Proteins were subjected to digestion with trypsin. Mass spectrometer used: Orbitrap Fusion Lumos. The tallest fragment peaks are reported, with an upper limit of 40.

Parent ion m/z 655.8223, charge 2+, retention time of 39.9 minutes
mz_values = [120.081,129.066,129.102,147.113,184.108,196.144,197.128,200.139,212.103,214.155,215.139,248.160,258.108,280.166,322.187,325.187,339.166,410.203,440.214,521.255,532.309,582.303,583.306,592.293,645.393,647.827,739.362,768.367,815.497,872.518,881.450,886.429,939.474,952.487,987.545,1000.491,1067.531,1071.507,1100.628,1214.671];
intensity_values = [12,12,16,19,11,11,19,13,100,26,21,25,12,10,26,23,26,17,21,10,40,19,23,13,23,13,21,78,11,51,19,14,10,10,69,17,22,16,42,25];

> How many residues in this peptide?
It has 12 residues.

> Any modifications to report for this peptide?
No, there is none to report.

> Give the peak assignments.
322.187 y2 +FR
768.367 y6
881.450 y7 +L
952.487 y8 +A
129.066 b2 +AG
258.108 b3 +E
120.081 Imm-F

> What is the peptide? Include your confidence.
AGETALPYADFR (confident)

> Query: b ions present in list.
b2 and b3.

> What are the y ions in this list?
y2, y6, y7 and y8.